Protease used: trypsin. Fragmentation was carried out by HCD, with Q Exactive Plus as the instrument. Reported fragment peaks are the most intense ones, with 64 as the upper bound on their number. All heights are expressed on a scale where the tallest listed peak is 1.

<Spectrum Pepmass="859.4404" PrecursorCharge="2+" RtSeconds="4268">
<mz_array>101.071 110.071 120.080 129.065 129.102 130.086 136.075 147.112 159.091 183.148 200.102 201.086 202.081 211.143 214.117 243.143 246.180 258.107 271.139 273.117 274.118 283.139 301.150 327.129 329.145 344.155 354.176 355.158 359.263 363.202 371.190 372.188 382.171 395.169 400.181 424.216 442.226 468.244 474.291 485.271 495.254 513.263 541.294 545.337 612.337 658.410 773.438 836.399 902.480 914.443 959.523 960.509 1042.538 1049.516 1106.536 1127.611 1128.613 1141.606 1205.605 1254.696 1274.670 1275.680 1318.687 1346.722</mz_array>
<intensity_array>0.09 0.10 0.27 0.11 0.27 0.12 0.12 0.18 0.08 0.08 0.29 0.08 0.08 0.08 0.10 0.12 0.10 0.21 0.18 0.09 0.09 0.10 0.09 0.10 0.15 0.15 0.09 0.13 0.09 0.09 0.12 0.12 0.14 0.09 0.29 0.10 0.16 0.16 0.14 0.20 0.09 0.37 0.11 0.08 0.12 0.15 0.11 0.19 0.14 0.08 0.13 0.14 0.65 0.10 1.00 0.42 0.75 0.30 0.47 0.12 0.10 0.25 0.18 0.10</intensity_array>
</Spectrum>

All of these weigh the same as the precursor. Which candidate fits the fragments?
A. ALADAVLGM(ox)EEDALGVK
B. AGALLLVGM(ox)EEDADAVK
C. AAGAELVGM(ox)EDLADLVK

(C)
Compare the matched b and y ions: 5 for A, 4 for B and 16 for C.

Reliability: firm
Peak annotations: y1-H2O at 129.102; y1-NH3 at 130.086; y1 at 147.112; b3 at 200.102; a4 at 243.143; y2 at 246.180; internal GAE at 258.107; b4 at 271.139; internal AGAE at 329.145; y3 at 359.263; internal GAEL at 371.190; a5 at 372.188; b5-H2O at 382.171; b5 at 400.181; y4 at 474.291; a6 at 485.271; b6-H2O at 495.254; b6 at 513.263; b7 at 612.337; y6 at 658.410; y7 at 773.438; y8 at 902.480; y10-CH4SO at 1042.538; y9 at 1049.516; y10 at 1106.536; y11-CH4SO at 1141.606; y11 at 1205.605; y12-CH4SO at 1254.696; y12 at 1318.687